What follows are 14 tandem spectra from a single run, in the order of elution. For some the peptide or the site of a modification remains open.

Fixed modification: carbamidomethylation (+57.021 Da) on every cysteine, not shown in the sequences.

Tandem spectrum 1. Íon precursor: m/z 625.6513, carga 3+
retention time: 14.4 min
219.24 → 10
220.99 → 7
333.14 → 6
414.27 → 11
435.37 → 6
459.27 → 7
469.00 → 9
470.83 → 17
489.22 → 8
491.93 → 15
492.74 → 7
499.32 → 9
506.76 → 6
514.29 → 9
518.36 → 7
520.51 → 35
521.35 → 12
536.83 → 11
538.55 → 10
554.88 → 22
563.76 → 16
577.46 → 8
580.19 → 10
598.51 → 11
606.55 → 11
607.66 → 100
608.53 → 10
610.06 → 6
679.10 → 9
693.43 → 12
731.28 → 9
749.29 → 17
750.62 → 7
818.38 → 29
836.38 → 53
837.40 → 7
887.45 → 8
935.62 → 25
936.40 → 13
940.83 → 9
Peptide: GKTM[+15.9949]GHAGAIVSGSSGTAAAK
Confidence: 90%
Annotated peaks:
414.27	b9^2
459.27	y11-H2O^2
470.83	b10^2
518.36	y6
520.51	b11^2
554.88	b12-H2O^2
563.76	b12^2
749.29	y9
836.38	y10
837.40	y10 isotope
935.62	y11

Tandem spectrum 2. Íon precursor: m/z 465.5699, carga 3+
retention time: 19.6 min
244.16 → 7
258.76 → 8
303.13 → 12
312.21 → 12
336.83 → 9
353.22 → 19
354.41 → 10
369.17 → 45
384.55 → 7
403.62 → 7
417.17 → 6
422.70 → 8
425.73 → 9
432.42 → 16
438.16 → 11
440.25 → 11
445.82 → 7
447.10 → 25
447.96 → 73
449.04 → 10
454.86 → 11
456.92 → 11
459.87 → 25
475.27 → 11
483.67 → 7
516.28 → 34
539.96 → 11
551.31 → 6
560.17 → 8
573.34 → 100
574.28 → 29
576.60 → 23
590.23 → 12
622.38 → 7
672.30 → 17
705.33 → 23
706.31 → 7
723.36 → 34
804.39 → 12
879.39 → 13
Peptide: NEHAVATVGFGHR
Confidence: 99%
Annotated peaks:
244.16	b2
303.13	b6-NH3^2 or b6-H2O^2
312.21	y2
336.83	y6^2
353.22	a3 or b7-H2O^2
369.17	y3
384.55	y11^3
422.70	y8^2
440.25	b9^2
459.87	precursor-H2O^3
516.28	y4
551.31	b5
573.34	y5
574.28	y5 isotope
576.60	y11^2
622.38	b6
672.30	y6
705.33	b7-H2O
723.36	b7
804.39	b8-H2O
879.39	b9

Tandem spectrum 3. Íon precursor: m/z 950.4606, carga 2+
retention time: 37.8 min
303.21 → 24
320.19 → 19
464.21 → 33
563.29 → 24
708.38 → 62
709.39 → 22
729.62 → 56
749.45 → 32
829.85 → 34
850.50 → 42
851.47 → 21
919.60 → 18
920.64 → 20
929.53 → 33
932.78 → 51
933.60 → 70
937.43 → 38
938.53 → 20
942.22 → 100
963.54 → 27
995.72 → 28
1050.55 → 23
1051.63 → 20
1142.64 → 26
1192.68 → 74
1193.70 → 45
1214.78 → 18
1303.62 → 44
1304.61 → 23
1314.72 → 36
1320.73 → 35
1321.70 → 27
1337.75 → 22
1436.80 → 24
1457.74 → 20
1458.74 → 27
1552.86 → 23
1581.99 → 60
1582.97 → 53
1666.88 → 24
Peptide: IETVHQGGDITWVDDSK
Confidence: 99%
Annotated peaks:
464.21	y4
563.29	y5
708.38	b6
709.39	b6 isotope
729.62	y13^2
749.45	y6
829.85	y15^2
850.50	y7
851.47	y7 isotope
919.60	b9-H2O
937.43	b9
938.53	b9 isotope
963.54	y8
1050.55	b10
1192.68	y11
1193.70	y11 isotope
1303.62	y12-NH3
1304.61	y12-NH3 isotope
1320.73	y12
1321.70	y12 isotope
1337.75	b12
1436.80	b13
1457.74	y13
1666.88	b15

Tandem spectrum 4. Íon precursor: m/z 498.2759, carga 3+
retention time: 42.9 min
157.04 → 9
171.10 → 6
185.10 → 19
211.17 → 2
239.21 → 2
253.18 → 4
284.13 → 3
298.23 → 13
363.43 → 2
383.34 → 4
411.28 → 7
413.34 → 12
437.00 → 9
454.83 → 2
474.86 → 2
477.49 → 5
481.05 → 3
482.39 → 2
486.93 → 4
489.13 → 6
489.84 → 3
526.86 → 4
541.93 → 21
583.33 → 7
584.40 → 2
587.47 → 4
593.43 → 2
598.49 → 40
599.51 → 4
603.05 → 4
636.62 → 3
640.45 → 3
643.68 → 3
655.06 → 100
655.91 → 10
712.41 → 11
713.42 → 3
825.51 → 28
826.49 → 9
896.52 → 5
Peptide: ALLLENIHDEAVR
Confidence: 90%
Annotated peaks:
157.04	a2 or y1-H2O
185.10	b2
298.23	b3
383.34	a4
411.28	b4
437.00	y11^3
477.49	y8^2
541.93	y9^2
598.49	y10^2
655.06	y11^2

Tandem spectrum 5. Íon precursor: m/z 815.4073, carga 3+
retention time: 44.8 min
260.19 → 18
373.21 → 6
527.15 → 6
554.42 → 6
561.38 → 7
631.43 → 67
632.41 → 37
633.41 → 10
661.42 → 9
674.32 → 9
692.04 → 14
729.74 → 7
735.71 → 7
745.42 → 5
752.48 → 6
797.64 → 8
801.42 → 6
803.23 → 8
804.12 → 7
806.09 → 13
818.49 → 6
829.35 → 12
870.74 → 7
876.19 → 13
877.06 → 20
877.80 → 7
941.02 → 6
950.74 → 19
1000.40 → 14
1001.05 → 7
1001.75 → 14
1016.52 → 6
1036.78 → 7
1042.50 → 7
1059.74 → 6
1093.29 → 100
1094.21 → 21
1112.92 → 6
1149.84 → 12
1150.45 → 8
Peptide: AGEDATFHSTLVGGALRGEEADIK
Confidence: 90%
Annotated peaks:
260.19	y2
373.21	b4
527.15	b6-H2O
674.32	b7-H2O
801.42	a8
829.35	b8
877.06	y17^2
950.74	y18^2
1000.40	b20^2 or b10-NH3
1001.05	y19^2
1036.78	y20^2
1093.29	b22^2
1149.84	b23^2 or y22-H2O^2

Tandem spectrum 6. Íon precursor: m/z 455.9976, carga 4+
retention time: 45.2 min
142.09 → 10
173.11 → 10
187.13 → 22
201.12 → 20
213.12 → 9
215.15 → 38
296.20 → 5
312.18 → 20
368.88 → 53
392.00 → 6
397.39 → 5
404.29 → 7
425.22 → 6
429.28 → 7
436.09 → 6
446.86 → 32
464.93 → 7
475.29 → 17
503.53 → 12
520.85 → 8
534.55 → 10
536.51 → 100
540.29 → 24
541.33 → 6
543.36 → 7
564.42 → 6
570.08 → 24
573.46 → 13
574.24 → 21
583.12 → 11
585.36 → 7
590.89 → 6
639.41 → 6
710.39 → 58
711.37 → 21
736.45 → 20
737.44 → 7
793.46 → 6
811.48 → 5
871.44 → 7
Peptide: LTVDGHIYSVPVDIHR
Confidence: 99%
Annotated peaks:
187.13	a2
213.12	y3^2
215.15	b2
296.20	b3-H2O
312.18	y2
368.88	b7^2 or y6^2
425.22	y3
429.28	b4
464.93	y12^3
503.53	y13^3
534.55	b10-H2O^2 or y9-H2O^2
536.51	y14^3
540.29	y4
541.33	y4 isotope
570.08	y15^3
590.89	y10-H2O^2
639.41	y5
736.45	y6 or b7

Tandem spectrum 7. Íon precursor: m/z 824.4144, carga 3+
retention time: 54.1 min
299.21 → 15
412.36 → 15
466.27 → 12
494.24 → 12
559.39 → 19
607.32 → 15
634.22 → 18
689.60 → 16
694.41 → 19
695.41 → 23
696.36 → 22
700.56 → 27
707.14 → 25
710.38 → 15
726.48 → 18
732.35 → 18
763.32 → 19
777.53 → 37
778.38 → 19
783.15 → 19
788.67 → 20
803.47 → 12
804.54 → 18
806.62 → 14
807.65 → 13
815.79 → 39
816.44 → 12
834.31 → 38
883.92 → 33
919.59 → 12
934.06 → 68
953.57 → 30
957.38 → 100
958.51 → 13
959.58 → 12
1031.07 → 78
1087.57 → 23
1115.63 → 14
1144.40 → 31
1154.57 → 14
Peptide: ALNLFFVLHADHGQNCSTTAVR
Confidence: 90%
Annotated peaks:
299.21	b3
412.36	b4
559.39	b5
634.22	y6
763.32	y20^3
777.53	y14^2
834.31	y15^2
883.92	y16^2
919.59	b16^2
957.38	y17^2
1144.40	y20^2

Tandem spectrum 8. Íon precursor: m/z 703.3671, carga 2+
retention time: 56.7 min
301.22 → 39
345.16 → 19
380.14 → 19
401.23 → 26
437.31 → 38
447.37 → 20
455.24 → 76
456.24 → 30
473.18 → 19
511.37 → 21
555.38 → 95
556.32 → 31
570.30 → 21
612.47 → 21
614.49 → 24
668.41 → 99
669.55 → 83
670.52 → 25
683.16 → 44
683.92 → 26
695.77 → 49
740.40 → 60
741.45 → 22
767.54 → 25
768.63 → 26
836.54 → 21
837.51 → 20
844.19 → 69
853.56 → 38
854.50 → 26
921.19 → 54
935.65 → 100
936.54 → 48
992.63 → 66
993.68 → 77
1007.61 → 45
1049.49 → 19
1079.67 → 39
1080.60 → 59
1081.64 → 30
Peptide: LAAAGADGLVMFNR
Confidence: 90%
Annotated peaks:
437.31	b6-H2O
455.24	b6
456.24	b6 isotope
570.30	b7
740.40	b9
741.45	b9 isotope
836.54	y7
1079.67	y10

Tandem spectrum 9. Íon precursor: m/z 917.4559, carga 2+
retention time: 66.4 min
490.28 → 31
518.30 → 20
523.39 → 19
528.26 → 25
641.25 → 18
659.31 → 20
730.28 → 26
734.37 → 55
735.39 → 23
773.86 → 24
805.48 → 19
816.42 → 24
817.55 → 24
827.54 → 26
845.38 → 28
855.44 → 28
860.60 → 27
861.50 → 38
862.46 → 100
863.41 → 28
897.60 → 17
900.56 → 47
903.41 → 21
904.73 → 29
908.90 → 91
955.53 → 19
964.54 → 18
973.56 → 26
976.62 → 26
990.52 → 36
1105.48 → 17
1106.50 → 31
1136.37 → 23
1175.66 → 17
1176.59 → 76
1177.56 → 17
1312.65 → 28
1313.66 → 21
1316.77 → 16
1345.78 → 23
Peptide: TMVLTLWQGANESVER
Confidence: 90%
Annotated peaks:
490.28	y4
518.30	a5
528.26	b5-H2O
641.25	b6-H2O
659.31	b6
827.54	b7-H2O
845.38	b7
861.50	y8
908.90	precursor-H2O^2
955.53	b8-H2O
973.56	b8
1175.66	y10

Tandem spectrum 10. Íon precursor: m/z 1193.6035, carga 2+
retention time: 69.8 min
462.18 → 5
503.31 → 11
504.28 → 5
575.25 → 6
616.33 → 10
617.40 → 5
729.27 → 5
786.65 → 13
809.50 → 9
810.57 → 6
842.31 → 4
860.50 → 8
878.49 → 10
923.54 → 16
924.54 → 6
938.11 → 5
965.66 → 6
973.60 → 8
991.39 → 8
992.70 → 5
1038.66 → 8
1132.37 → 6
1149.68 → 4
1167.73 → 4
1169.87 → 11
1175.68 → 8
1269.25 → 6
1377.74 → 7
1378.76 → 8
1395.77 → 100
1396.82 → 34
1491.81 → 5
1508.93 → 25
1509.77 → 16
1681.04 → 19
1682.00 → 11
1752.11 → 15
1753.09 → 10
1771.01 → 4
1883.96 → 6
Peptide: SAILSYAGDIPEMDHGLLGTLGR
Confidence: 90%
Annotated peaks:
503.31	y5
616.33	y6
786.65	y8
860.50	b9-H2O
878.49	b9
923.54	y9
924.54	y9 isotope
973.60	b10-H2O
991.39	b10
992.70	y19-H2O^2
1038.66	y10
1169.87	y11
1377.74	y13-H2O
1378.76	y13-NH3
1395.77	y13
1396.82	y13 isotope
1491.81	y14-NH3
1508.93	y14
1509.77	y14 isotope
1681.04	y16
1682.00	y16 isotope
1752.11	y17
1753.09	y17 isotope
1771.01	b17
1883.96	b18

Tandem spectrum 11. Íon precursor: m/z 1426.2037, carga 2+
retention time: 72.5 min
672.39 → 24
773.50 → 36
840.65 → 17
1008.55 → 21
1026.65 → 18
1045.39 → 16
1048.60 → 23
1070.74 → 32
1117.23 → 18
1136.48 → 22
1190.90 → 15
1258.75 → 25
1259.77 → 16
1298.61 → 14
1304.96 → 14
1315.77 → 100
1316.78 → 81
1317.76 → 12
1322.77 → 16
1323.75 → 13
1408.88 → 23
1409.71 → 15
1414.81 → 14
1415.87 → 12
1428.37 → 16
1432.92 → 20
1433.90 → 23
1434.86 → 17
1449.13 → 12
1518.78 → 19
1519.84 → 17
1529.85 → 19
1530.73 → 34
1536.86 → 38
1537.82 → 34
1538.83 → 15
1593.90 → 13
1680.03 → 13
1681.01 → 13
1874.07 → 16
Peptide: VVATAYADLGM[+15.9949]DVDVGPLFQTPEEAAR
Confidence: 90%
Annotated peaks:
672.39	y6
773.50	y7
1048.60	y9
1258.75	y11
1259.77	y11 isotope
1315.77	y12
1316.78	y12 isotope
1322.77	b13
1323.75	b13 isotope
1414.81	y13
1415.87	y13 isotope
1518.78	b15-H2O
1519.84	b15-H2O isotope
1529.85	y14
1536.86	b15
1537.82	b15 isotope
1593.90	b16

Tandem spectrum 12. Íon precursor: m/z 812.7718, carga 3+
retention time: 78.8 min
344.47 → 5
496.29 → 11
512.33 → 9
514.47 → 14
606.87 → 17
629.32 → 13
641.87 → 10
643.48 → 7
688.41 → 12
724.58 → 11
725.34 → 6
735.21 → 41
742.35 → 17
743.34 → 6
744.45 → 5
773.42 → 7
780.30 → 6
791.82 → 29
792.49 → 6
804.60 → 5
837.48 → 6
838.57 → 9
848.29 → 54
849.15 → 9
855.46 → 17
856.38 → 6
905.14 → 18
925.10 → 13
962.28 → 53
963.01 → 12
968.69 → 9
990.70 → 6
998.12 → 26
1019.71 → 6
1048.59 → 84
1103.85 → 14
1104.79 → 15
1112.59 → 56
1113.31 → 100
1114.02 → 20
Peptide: VIETADIIIWASSLVHPDMVAR
Confidence: 90%
Annotated peaks:
496.29	b5-H2O
514.47	b5
629.32	b6
641.87	y12^2 or y17^3
688.41	y6
735.21	y13^2
742.35	b7
743.34	b7 isotope
791.82	y14^2
837.48	b8-H2O
848.29	y15^2
855.46	b8
856.38	b8 isotope
962.28	y17^2
968.69	b9
1019.71	y9-H2O
1112.59	y20^2

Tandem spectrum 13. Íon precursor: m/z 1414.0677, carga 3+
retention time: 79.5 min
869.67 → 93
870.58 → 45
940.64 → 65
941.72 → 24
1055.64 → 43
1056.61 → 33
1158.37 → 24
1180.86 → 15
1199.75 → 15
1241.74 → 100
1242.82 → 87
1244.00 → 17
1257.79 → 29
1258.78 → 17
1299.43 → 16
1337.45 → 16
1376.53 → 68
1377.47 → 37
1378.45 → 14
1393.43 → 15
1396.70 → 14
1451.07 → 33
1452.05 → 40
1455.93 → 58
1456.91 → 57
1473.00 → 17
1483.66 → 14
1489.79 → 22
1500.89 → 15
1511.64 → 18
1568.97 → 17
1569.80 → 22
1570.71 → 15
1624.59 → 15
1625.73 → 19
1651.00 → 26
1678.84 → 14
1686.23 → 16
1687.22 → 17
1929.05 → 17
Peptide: TVVGNHITSLEM[+15.9949]AGCSLTLLGASDDLITLWDAPVNTLGLR
Confidence: 60%
Annotated peaks:
869.67	y8
870.58	y8 isotope
940.64	y9
941.72	y9 isotope
1055.64	y10
1056.61	y10 isotope
1241.74	y11
1242.82	y11 isotope
1393.43	b27^2
1455.93	y13
1456.91	y13 isotope
1568.97	y14
1569.80	b15-NH3
1570.71	b15-NH3 isotope
1651.00	b31^2
1686.23	b32^2

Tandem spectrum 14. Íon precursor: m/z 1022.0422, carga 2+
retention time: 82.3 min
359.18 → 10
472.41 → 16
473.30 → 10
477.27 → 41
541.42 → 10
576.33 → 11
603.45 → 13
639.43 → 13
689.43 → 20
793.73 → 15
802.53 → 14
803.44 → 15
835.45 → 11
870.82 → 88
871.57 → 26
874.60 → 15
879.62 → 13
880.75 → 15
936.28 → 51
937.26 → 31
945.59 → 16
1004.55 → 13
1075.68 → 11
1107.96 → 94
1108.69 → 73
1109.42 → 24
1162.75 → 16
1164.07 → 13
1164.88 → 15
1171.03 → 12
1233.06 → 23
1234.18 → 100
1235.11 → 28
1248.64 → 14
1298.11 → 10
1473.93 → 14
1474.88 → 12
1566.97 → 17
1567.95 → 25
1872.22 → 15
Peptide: DAGLNVSQIDEVILVGGSTR
Confidence: 90%
Annotated peaks:
477.27	y5
576.33	y6
639.43	b7-H2O
689.43	y7
802.53	y8
1473.93	y14
1474.88	y14 isotope
1566.97	b15

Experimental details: Sample from Cutibacterium granulosum DSM 20700. The digesting enzyme was trypsin. MS2 spectra: CID, acquired on Orbitrap Fusion Lumos. Low-resolution MS/MS; allow 0.5 m/z on fragment masses.